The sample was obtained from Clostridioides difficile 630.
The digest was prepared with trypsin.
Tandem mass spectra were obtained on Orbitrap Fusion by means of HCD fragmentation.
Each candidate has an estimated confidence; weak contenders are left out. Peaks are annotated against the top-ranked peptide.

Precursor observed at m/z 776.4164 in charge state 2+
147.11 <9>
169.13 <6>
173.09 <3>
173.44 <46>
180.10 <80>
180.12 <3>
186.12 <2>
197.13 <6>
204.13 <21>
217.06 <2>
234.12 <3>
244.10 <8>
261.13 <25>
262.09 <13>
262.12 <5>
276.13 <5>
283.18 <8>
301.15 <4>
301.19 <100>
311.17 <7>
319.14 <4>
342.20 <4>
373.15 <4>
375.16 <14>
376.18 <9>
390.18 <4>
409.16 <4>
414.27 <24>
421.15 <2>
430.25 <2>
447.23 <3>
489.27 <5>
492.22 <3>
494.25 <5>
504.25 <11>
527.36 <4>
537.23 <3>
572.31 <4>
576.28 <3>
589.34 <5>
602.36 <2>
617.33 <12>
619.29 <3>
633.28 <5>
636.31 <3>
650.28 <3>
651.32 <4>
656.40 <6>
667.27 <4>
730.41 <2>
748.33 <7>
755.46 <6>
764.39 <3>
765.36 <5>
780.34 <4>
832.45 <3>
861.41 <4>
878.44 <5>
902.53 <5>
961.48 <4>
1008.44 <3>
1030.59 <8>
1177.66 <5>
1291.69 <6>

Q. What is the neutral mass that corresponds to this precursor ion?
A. Taking the proton mass 1.00728 off the m/z and then multiplying by 2 gives 1550.818 Da.

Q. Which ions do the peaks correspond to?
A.
147.11 → y1 +K
204.13 → y2 +G
301.19 → y3 +P
414.27 → y4 +L
527.36 → y5 +I
656.40 → y6 +E
755.46 → y7 +V
902.53 → y8 +F
1030.59 → y10 +GA
1177.66 → y11 +F
589.34 → y11^2
1291.69 → y12 +N
261.13 → b2 +IM[Oxidation]
375.16 → b3 +N
650.28 → b6 +FGA
186.12 → y2-H2O
283.18 → y3-H2O
197.13 → b2-CH4SO
311.17 → b3-CH4SO
780.34 → b7-NH3
961.48 → b9-CH4SO
1008.44 → b9-NH3
262.09 → internal M[Oxidation]N
276.13 → internal FGA
319.14 → internal NFG
342.20 → internal VEI
376.18 → internal FVE
390.18 → internal NFGA
409.16 → internal M[Oxidation]NF
447.23 → internal AFVE
489.27 → internal FVEI

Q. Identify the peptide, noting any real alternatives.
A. IM[Oxidation]NFGAFVEILPGK (prob. 99%)

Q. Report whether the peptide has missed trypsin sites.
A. No.

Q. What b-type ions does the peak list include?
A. b2, b3 and b6.

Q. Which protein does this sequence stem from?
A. Polyribonucleotide nucleotidyltransferase (pnp, Q18BI4), residues 634 to 647.